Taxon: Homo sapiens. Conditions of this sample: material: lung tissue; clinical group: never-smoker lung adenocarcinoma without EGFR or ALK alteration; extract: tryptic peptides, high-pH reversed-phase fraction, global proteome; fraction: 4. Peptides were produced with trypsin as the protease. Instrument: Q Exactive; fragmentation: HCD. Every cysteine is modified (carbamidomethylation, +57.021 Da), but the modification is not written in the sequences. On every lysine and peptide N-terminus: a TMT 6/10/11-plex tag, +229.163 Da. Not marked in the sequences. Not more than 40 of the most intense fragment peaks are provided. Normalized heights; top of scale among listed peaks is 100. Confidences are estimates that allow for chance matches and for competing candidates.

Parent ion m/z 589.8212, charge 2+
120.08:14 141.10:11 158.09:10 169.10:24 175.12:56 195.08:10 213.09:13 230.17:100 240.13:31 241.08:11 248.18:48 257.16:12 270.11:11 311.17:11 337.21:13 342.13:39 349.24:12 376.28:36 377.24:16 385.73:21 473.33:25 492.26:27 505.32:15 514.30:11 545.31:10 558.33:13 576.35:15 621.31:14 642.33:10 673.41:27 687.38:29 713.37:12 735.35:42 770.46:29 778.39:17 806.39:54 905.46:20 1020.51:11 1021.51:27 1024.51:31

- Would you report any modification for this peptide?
  No, none.

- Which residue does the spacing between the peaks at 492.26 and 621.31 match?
  A gap of 129.05 fits glutamate (E), residue mass 129.04.

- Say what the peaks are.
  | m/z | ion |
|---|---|
| 120.08 | Imm-F |
| 158.09 | y1-NH3 |
| 175.12 | y1 |
| 230.17 | cleaved tag |
| 257.16 | y2-NH3 |
| 349.24 | a1 |
| 377.24 | b1 |
| 492.26 | b2 |
| 558.33 | y5 |
| 621.31 | b3 |
| 687.38 | y6 |
| 735.35 | b4 |
| 778.39 | a5 |
| 806.39 | b5 |
| 905.46 | b6 |

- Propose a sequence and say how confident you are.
  FDENAVVR
Estimated confidence: secure
Next best: none close

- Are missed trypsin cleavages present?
  The peptide contains none.

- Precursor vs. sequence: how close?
  Error in ppm: -1.3 (calculated m/z 589.8220).